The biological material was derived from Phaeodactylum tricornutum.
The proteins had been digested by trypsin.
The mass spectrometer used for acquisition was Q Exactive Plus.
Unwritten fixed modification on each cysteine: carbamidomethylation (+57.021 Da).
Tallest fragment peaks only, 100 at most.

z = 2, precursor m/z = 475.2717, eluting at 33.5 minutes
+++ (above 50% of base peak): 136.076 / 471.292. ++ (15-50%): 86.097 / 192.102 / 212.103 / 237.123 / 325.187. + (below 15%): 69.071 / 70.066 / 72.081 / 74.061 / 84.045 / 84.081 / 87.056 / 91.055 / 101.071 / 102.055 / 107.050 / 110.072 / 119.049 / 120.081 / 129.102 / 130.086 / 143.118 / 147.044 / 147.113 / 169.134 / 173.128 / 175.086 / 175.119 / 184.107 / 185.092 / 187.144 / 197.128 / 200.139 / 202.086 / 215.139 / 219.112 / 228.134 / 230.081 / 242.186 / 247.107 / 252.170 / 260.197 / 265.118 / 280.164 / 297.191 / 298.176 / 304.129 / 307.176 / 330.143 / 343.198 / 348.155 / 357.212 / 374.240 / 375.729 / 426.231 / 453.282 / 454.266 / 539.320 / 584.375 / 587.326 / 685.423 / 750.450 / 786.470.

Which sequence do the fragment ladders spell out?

Neutral mass 948.529 Da (precursor m/z 475.2717, 2+).

y-ion ladder, read starting at the C-terminus, from H2O plus a proton (19.018):
y1 147.113: +128.095 = K
y2 260.197: +113.084 = L/I
y3 374.240: +114.043 = N
y4 471.292: +97.052 = P
y5 584.375: +113.083 = L/I
y6 685.423: +101.048 = T
y7 786.470: +101.047 = T
Subtracting the last y ion from MH+: 163.07 = Y

Peptide: YTTLPNLK | calculated mass: 948.528 Da. The mass differences alone cannot distinguish L from I.

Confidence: very strong
Peak annotations: imm. P 70.066; imm. T 74.061; imm. K-NH3 84.081; imm. L/I 86.097; imm. N 87.056; y1-H2O 129.102; y1-NH3 130.086; imm. Y 136.076; y1 147.113; internal PN-CO 184.107; internal TL-CO 187.144; internal TL-H2O 197.128; internal NL-CO 200.139; internal PN 212.103; internal TL 215.139; internal NL 228.134; a2 237.123; y2-H2O 242.186; b2-H2O 247.107; y2 260.197; b2 265.118; internal LPN 325.187; b3-H2O 348.155; y3-NH3 357.212; y3 374.240; internal TLPN 426.231; y4-H2O 453.282; y4-NH3 454.266; y4 471.292; y5 584.375; y6 685.423; y7 786.470